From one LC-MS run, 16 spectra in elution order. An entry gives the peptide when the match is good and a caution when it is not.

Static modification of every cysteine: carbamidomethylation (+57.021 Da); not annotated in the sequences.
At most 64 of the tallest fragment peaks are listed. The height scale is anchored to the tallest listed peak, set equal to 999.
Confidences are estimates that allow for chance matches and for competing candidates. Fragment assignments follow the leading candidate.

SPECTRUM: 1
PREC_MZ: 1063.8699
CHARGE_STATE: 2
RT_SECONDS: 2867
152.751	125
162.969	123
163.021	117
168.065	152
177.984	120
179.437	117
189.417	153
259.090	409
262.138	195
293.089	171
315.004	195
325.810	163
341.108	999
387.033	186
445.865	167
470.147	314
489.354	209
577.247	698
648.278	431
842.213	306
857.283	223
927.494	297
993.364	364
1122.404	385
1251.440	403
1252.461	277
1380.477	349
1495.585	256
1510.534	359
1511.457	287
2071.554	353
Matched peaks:
- internal EE, 259.090
- y2, 262.138
- b4-H2O, 341.108
- b5-H2O, 470.147
- y5, 577.247
- y6, 648.278
- b8-H2O, 857.283
- y9, 993.364
- y10, 1122.404
- y11, 1251.440
- y12, 1380.477
Leading candidate: EGGDEEEEEEDDDAGEEDK via the M+1 peak - 0.90
Chemical formula: C80H116N20O48
Calculated mass: 2124.7251 Da
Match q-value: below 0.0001
Order not fixed by the main ion series: E1-E7, G15-E17, D18-K19

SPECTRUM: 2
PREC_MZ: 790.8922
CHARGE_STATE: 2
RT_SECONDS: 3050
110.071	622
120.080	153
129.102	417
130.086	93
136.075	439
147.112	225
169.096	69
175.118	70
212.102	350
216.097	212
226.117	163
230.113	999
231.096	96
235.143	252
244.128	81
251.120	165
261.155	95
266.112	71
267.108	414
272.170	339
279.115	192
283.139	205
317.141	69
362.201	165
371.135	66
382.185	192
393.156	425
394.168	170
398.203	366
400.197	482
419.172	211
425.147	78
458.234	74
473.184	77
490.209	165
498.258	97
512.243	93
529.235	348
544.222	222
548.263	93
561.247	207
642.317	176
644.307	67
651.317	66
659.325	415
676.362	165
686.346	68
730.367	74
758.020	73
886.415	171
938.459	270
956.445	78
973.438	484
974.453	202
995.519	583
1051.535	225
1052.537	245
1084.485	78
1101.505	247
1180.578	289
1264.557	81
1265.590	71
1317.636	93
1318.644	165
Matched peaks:
- imm(H), 110.071
- imm(F), 120.080
- y1-H2O, 129.102
- y1-NH3, 130.086
- imm(Y), 136.075
- y1, 147.112
- a2, 235.143
- y2-NH3, 244.128
- y2, 261.155
- y3, 362.201
- b3-H2O, 382.185
- b3, 400.197
- b4, 529.235
- y5, 548.263
- b5, 642.317
- b11-H2O²⁺, 651.317
- y11²⁺, 659.325
- y6, 676.362
- b7-H2O, 886.415
- y8, 938.459
- y9, 1051.535
- y9 13C, 1052.537
- y10, 1180.578
- y11, 1317.636
- y11 13C, 1318.644
Leading candidate: YVHELFDKADTNK via the M+1 peak - 0.99
Chemical formula: C71H106N18O23
Calculated mass: 1578.7678 Da
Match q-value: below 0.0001
Order not fixed by the main ion series: Y1-V2, F6-D7, A9-D10

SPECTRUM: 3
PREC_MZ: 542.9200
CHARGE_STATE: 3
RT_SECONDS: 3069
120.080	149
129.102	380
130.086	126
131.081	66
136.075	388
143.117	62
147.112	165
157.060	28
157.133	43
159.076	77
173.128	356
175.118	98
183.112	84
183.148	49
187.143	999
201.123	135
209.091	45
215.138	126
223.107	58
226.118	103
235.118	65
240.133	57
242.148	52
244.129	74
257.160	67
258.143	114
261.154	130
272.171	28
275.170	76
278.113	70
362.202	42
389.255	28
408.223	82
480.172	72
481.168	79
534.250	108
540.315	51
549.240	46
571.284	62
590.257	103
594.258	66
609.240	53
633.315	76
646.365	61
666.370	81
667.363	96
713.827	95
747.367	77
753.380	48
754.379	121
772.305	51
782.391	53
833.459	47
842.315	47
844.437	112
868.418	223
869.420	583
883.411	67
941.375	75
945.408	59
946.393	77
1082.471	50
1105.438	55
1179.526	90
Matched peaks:
- imm(F), 120.080
- y1-H2O, 129.102
- y1-NH3, 130.086
- y2²⁺, 131.081
- imm(Y), 136.075
- y1, 147.112
- a2, 173.128
- b2-H2O, 183.112
- b2, 201.123
- y2-NH3, 244.129
- y2, 261.154
- y3, 408.223
- y4, 571.284
- y9²⁺, 590.257
- internal PHDCV, 609.240
- internal PHDCVY, 772.305
- y7, 945.408
- y8, 1082.471
- y9, 1179.526
Leading candidate: LSASSPHDCVYFNK via the M+2 peak - 0.99
Chemical formula: C71H105N19O23S
Calculated mass: 1623.7351 Da
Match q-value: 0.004
Order not fixed by the main ion series: L1-S2, A3-S5, D8-V10

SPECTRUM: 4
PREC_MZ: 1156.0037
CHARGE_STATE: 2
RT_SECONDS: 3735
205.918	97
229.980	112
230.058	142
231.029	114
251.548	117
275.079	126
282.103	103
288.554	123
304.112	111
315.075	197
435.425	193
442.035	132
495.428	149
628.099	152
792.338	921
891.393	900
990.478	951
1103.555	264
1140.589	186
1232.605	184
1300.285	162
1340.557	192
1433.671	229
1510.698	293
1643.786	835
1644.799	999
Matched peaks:
- b2, 275.079
- b3-NH3, 315.075
- y6, 792.338
- y8, 990.478
- y9, 1103.555
- y14, 1643.786
- y14 13C, 1644.799
Leading candidate: CNGGYDPNSNQIVVCQNNTR via the M+1 peak - 0.90
Chemical formula: C91H144N32O35S2
Calculated mass: 2308.9913 Da
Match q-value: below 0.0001
Order not fixed by the main ion series: C1-N2, G3-D6, P7-Q11, C15-R20

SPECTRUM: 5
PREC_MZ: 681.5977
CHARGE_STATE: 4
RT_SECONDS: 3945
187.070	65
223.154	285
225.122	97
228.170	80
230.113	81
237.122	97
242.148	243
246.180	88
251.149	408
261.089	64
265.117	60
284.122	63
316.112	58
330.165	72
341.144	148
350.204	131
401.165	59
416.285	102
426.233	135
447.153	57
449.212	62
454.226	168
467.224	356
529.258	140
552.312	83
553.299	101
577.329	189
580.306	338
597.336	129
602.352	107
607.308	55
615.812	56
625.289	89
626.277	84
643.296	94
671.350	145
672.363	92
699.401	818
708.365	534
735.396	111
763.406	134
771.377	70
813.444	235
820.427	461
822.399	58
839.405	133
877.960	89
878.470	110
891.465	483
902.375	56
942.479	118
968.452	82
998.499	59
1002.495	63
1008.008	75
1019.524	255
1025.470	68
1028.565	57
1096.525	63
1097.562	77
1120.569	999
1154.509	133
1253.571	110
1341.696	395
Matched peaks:
- a2, 223.154
- y2-H2O, 228.170
- y2, 246.180
- b2, 251.149
- internal PGE, 284.122
- internal EGE, 316.112
- internal PGEG, 341.144
- y7²⁺, 350.204
- internal PSES, 401.165
- y4, 416.285
- internal Q(deam)MEG, 447.153
- internal PGEGI, 454.226
- internal PSESK, 529.258
- internal PGEGIV, 553.299
- y6, 602.352
- y13²⁺, 671.350
- y7, 699.401
- y14²⁺, 735.396
- y8, 813.444
- y17²⁺, 877.960
- y18²⁺, 942.479
- y19²⁺, 1008.008
- y10, 1028.565
- y13, 1341.696
Leading candidate: HLVDLQ(deam)MEGEVKPSESKNPGEGIVK via the M+2 peak - 0.55; alternatively HLVDLQMEGEVKPSESKNPGEGIVK via the M+3 peak - 0.30

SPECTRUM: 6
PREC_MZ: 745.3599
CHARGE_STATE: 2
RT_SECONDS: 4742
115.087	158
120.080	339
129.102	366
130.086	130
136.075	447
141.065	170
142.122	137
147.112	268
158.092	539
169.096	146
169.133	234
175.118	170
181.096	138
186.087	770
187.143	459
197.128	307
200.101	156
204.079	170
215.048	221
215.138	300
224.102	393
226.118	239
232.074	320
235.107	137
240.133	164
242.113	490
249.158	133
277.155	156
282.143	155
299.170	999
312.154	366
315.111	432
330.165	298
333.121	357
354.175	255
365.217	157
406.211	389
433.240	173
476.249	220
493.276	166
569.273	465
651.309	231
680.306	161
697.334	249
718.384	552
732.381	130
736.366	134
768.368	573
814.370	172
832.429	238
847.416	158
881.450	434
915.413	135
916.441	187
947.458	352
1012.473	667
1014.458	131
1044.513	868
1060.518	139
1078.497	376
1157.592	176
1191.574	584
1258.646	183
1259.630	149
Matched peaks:
- imm(F), 120.080
- y1-H2O, 129.102
- y1-NH3, 130.086
- imm(Y), 136.075
- y1, 147.112
- a2, 187.143
- b2-H2O, 197.128
- b2, 215.138
- b3-H2O, 312.154
- b3, 330.165
- y4, 433.240
- y6, 651.309
- y7, 814.370
- y8, 915.413
- y9, 1012.473
Leading candidate: ITDFPTYSMTNAK via the M+1 peak - 0.99
Chemical formula: C66H101N15O22S
Calculated mass: 1487.6966 Da
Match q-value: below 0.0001
Order not fixed by the main ion series: I1-T2, S8-M9, T10-A12

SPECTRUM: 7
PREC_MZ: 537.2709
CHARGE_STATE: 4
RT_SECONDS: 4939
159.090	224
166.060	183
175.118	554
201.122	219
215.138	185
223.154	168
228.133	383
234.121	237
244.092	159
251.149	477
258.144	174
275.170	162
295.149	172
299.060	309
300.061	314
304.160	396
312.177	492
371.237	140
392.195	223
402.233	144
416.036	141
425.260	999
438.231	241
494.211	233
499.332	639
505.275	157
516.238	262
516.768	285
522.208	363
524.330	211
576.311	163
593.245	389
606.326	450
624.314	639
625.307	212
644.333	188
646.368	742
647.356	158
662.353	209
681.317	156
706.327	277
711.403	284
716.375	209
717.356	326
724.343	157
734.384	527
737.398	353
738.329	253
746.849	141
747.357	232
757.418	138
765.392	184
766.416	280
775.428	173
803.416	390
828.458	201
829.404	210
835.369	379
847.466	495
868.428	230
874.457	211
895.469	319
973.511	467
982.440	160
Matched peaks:
- y1, 175.118
- y2-NH3, 295.149
- y2, 312.177
- y3, 425.260
- y8²⁺, 516.768
- b4-H2O, 522.208
- y4, 524.330
- b5-H2O, 593.245
- b11-H2O²⁺, 681.317
- b6-H2O, 706.327
- b6, 724.343
- b12-H2O²⁺, 738.329
- y13²⁺, 803.416
- b7-H2O, 835.369
- y7, 895.469
- b8-H2O, 982.440
Leading candidate: ECLHALEFLHENQVIHR via the M+1 peak - 0.99
Chemical formula: C94H145N29O27S
Calculated mass: 2144.0585 Da
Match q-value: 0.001
Order not fixed by the main ion series: E1-H4, A5-L6, E7-L9, E11-Q13

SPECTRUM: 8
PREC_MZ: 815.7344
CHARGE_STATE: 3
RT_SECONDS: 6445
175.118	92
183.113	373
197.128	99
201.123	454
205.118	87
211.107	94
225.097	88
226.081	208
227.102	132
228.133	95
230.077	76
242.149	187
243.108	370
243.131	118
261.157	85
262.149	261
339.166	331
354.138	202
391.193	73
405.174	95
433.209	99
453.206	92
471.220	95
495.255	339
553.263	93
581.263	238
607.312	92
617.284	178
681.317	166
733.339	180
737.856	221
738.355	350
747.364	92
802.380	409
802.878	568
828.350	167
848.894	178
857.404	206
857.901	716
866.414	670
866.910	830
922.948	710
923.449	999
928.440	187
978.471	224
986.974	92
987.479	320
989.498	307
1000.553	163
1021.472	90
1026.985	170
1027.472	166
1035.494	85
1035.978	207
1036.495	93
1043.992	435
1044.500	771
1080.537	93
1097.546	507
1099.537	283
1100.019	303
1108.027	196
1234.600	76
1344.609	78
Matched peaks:
- y1, 175.118
- a2, 201.123
- b2-H2O, 211.107
- internal VQ, 228.133
- internal QI, 242.149
- internal QN, 243.108
- internal EL, 243.131
- y2, 262.149
- b3-H2O, 339.166
- y3, 391.193
- b4-H2O, 453.206
- b4, 471.220
- y8²⁺, 495.255
- b5-H2O, 581.263
- y10²⁺, 617.284
- y11²⁺, 681.317
- y12²⁺, 737.856
- y12²⁺ 13C, 738.355
- y6, 747.364
- y13²⁺, 802.380
- y13²⁺ 13C, 802.878
- y14-H2O²⁺, 857.404
- y14-NH3²⁺, 857.901
- y14²⁺, 866.414
- y14²⁺ 13C, 866.910
- y15²⁺, 922.948
- y15²⁺ 13C, 923.449
- y16-NH3²⁺, 978.471
- y16²⁺, 986.974
- y16²⁺ 13C, 987.479
- y8, 989.498
- b17²⁺, 1026.985
- y17-NH3²⁺, 1035.494
- y17²⁺, 1043.992
- y17²⁺ 13C, 1044.500
- y18-NH3²⁺, 1099.537
- y18²⁺, 1108.027
- y11-NH3, 1344.609
Leading candidate: EVQNQIQELQEDLEAERESR via the M+2 peak - 0.99
Chemical formula: C99H163N31O41
Calculated mass: 2442.1623 Da
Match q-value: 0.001
Order not fixed by the main ion series: E1-V2, E11-D12, L13-E14, A15-R17

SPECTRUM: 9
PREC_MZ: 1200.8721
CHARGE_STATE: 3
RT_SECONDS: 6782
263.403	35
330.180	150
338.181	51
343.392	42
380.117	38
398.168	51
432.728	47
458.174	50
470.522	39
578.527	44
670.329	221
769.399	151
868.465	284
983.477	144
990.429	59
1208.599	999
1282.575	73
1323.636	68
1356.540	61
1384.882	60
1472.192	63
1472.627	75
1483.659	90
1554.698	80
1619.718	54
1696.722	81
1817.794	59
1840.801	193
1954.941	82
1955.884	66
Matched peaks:
- b3-H2O, 330.180
- y2, 338.181
- internal SFY, 398.168
- internal FYM(ox), 458.174
- y5, 670.329
- y6, 769.399
- y7, 868.465
- y10, 1208.599
- y24²⁺, 1282.575
- y11, 1323.636
- y12, 1483.659
- y13, 1554.698
- y17, 1840.801
Leading candidate: ISFYM(ox)TNYGEEGTHIGSAAACDPQDVVFGQYR via the M+1 peak - 0.85; alternatively something unlisted - 0.15
Chemical formula: C157H227N41O53S2
Calculated mass: 3598.5769 Da
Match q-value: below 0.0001
Order not fixed by the main ion series: I1-Y8, G9-I15, G16-A19, P23-D25, F28-Q30, Y31-R32

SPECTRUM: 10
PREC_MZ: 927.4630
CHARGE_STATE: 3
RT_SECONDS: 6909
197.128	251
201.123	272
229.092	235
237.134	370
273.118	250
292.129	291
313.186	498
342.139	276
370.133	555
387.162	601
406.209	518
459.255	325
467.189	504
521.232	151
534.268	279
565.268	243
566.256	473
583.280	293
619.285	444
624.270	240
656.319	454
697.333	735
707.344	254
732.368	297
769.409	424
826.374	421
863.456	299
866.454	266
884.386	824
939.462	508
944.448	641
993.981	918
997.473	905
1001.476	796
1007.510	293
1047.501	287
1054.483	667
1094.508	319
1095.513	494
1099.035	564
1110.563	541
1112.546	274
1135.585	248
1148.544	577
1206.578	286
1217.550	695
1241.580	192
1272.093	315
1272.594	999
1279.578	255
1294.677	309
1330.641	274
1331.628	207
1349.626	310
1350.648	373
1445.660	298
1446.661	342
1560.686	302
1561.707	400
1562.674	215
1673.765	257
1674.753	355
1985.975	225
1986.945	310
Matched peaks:
- b3, 273.118
- internal PSK, 313.186
- b4-NH3, 370.133
- b4, 387.162
- y3, 406.209
- b5-NH3, 467.189
- y4, 534.268
- b6-H2O, 565.268
- b6-NH3, 566.256
- b6, 583.280
- y5, 697.333
- y6, 826.374
- y7, 939.462
- y8, 1054.483
- y9, 1217.550
- y10, 1330.641
- y11, 1445.660
- y11 13C, 1446.661
- y12, 1560.686
- y13, 1673.765
- y16, 1985.975
Leading candidate: TGNNPVPLPSKLDDIYDLEYQCVK via the M+2 peak - 0.99
Chemical formula: C123H192N30O41S
Calculated mass: 2777.3582 Da
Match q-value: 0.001
Order not fixed by the main ion series: T1-N3, P5-V6, P7-L8, P9-K11, C22-K24

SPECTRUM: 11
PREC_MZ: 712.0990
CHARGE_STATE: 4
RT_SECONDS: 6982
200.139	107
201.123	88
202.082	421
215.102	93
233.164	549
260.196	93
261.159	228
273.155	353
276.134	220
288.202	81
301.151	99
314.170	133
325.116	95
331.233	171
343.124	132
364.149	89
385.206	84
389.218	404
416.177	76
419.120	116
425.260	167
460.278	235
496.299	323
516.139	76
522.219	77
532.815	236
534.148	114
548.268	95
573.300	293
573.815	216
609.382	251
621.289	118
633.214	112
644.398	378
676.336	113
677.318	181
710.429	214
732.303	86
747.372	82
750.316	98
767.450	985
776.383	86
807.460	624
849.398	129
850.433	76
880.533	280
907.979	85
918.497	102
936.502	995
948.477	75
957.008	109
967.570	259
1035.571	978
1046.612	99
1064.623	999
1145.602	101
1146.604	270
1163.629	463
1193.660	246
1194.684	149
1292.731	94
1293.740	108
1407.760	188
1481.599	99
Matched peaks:
- b3, 202.082
- a4, 273.155
- y2, 288.202
- b4, 301.151
- internal DVV, 314.170
- b5, 416.177
- internal DN(deam)GM, 419.120
- y3, 425.260
- y4, 496.299
- internal DYKD, 522.219
- y10²⁺, 532.815
- y5, 609.382
- y6, 710.429
- y7, 767.450
- y8, 880.533
- y17²⁺, 957.008
- y9, 967.570
- y10-H2O, 1046.612
- y10, 1064.623
- y11, 1193.660
- y12, 1292.731
- y12 13C, 1293.740
- y13, 1407.760
Leading candidate: SGGVDN(deam)GMDVVDYKDVEPSLGTLAHIR - 0.65; alternatively SGGVDNGMDVVDYKDVEPSLGTLAHIR via the M+1 peak - 0.25

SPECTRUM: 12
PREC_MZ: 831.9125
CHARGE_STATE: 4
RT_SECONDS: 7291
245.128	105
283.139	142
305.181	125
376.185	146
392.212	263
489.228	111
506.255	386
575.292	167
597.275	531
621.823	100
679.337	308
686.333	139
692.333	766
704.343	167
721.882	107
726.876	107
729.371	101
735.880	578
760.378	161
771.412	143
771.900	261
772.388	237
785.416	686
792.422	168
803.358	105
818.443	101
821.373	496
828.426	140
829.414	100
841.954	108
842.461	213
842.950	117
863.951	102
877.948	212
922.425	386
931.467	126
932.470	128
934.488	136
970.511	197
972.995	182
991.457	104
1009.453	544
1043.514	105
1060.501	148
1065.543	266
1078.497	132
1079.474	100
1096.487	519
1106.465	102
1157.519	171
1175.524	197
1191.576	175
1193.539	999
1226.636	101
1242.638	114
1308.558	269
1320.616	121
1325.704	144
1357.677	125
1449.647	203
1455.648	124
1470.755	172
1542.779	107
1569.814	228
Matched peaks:
- internal PF, 245.128
- b3, 283.139
- y3, 305.181
- internal LFD, 376.185
- y4, 392.212
- y5-NH3, 489.228
- y5, 506.255
- internal PFSSR, 575.292
- y11²⁺, 597.275
- y6, 692.333
- b7, 760.378
- y7-H2O, 803.358
- y7, 821.373
- b15²⁺, 828.426
- b16²⁺, 877.948
- y8, 922.425
- b17²⁺, 934.488
- b9, 970.511
- y9-H2O, 991.457
- y9, 1009.453
- b19²⁺, 1065.543
- y10-NH3, 1079.474
- y10, 1096.487
- y11-H2O, 1175.524
- y11, 1193.539
- b23-H2O²⁺, 1242.638
- y12, 1308.558
- y13, 1455.648
Leading candidate: NAPFSSRPIKDDVDLVLFDPSSTEWNSGTK via the M+2 peak - 0.99
Chemical formula: C147H224N38O50
Calculated mass: 3321.6154 Da
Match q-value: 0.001
Order not fixed by the main ion series: N1-P3, F4-R7, P8-I9, K10-L15, G28-K30

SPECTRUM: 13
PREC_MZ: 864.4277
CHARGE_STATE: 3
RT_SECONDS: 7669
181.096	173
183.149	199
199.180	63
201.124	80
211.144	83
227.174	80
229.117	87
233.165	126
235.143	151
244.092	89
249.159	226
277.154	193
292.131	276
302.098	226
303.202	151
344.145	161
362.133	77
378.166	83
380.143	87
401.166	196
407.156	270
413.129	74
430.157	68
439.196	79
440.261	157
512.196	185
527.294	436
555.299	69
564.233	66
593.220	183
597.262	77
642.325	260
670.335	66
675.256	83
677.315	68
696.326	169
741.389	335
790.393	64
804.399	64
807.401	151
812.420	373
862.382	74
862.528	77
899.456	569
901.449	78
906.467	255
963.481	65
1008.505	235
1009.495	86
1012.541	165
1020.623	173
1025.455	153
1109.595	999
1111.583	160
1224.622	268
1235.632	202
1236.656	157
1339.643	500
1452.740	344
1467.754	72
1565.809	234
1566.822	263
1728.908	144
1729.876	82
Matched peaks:
- internal PL-CO, 183.149
- internal LL-CO, 199.180
- internal LS, 201.124
- internal PL, 211.144
- internal LL, 227.174
- internal LD, 229.117
- internal QD, 244.092
- internal YL-CO, 249.159
- internal YL, 277.154
- internal YQ, 292.131
- internal DAD, 302.098
- y3, 303.202
- internal LDD, 344.145
- internal DVY, 378.166
- internal DADV, 401.166
- internal YQD, 407.156
- internal QDAD, 430.157
- internal VDSH, 439.196
- y4, 440.261
- y5, 527.294
- y11²⁺, 555.299
- y6, 642.325
- y13²⁺, 670.335
- y7, 741.389
- y8, 812.420
- b8, 862.382
- y9, 899.456
- y18-NH3²⁺, 963.481
- y10, 1012.541
- b9, 1025.455
- y11, 1109.595
- y12, 1224.622
- y13, 1339.643
- y14, 1452.740
- y15, 1565.809
- y15 13C, 1566.822
Leading candidate: AVYQDADVYLLDDPLSAVDSHVGK via the M+1 peak - 0.99
Chemical formula: C115H176N28O40
Calculated mass: 2589.2599 Da
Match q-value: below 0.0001
Order not fixed by the main ion series: A1-V8, V22-K24

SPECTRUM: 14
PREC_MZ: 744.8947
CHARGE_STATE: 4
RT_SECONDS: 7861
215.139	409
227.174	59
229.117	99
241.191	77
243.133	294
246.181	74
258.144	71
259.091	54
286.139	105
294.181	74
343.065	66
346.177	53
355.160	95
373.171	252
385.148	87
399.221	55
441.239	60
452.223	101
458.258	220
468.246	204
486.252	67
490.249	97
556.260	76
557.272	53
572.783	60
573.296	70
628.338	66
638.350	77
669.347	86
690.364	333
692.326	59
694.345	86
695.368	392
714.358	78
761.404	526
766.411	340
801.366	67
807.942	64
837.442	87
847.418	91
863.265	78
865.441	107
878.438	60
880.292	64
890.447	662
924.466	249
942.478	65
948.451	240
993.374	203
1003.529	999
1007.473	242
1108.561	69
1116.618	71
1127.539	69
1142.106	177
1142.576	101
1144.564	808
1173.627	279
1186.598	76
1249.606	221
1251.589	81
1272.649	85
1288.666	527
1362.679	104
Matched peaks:
- a2, 215.139
- b2, 243.133
- y2, 294.181
- internal NSLH, 452.223
- internal PTVEE, 556.260
- y9²⁺, 572.783
- internal PTVEEI, 669.347
- b6, 694.345
- y17³⁺, 695.368
- y19³⁺, 761.404
- y6, 801.366
- y7, 948.451
- y9-NH3, 1127.539
- y9, 1144.564
- b11, 1249.606
- y10, 1272.649
- b12, 1362.679
Leading candidate: LENSLHPTVEEILEVKPVFETYNFK via the M+1 peak - 0.90
Chemical formula: C138H211N31O42
Calculated mass: 2974.5328 Da
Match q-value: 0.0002
Order not fixed by the main ion series: L1-E2, N3-H6, P7-T8, V9-E11, L13-V15, P17-V18, E20-N23, F24-K25

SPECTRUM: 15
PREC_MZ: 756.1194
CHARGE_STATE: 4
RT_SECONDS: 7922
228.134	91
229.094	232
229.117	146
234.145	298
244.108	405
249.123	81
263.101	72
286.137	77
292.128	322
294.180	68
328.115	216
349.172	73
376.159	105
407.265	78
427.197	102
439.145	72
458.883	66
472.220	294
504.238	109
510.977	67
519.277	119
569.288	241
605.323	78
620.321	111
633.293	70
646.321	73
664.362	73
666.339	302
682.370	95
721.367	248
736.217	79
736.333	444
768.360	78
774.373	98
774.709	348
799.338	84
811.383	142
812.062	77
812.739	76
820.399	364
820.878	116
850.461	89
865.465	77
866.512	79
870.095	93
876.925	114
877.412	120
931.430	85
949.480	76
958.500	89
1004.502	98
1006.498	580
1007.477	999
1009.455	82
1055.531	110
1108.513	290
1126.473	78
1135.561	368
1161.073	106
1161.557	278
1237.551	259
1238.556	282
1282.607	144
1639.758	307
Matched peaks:
- b2, 229.117
- y2, 234.145
- internal WG, 244.108
- internal DF, 263.101
- internal GVE, 286.137
- internal PN(deam)D, 328.115
- y3, 349.172
- y12³⁺, 458.883
- b4, 472.220
- y9²⁺, 504.238
- y5, 519.277
- y6, 666.339
- y13²⁺, 736.333
- y21³⁺, 774.373
- y21³⁺ 13C, 774.709
- y15-H2O²⁺, 811.383
- y15²⁺, 820.399
- y16²⁺, 876.925
- y9, 1007.477
- y10, 1108.513
- y21²⁺, 1161.073
- y11, 1237.551
- y11 13C, 1238.556
- y15, 1639.758
Leading candidate: DIWGVEPN(deam)DIKLPAPHETPEDFGLDSK via the M+1 peak - 0.70; alternatively DIWGVEPNDIKLPAPHETPEDFGLDSK via the M+2 peak - 0.20

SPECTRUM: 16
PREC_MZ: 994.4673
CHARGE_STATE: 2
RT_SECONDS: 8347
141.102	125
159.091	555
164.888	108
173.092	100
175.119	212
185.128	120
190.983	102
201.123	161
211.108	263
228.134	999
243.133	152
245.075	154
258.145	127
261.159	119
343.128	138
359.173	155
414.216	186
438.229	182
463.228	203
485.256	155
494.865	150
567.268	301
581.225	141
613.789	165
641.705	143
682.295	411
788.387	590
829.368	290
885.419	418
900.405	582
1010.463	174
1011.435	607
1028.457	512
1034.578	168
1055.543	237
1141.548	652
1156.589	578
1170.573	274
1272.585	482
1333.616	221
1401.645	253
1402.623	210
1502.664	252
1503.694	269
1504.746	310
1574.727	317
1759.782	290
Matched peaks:
- imm(W), 159.091
- internal AT, 173.092
- b2-NH3, 211.108
- b2, 228.134
- internal DE, 245.075
- y2-NH3, 258.145
- b3, 414.216
- y3, 438.229
- b4, 485.256
- y4, 567.268
- y5, 682.295
- y6, 829.368
- y7, 900.405
- y8-H2O, 1010.463
- y8-NH3, 1011.435
- y8, 1028.457
- y9, 1141.548
- y10, 1272.585
- y11, 1401.645
- b12-H2O, 1402.623
- y12, 1502.664
- y14, 1759.782
Leading candidate: VQWATEMIQAFDEYQK via the M+1 peak - 0.99
Chemical formula: C90H131N21O28S
Calculated mass: 1985.9193 Da
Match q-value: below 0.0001
Order not fixed by the main ion series: V1-Q2, Y14-K16

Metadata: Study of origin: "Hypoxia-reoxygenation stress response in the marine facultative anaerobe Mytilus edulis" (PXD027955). Sample source (organism): Mytilus edulis. Sample details: material: digestive gland mitochondria; extract: phosphoprotein enrichment; treatment: hypoxia-reoxygenation (10 min anoxia, 15 min reoxygenation). The proteins underwent trypsin digestion. Measurements were performed with Q Exactive as the instrument.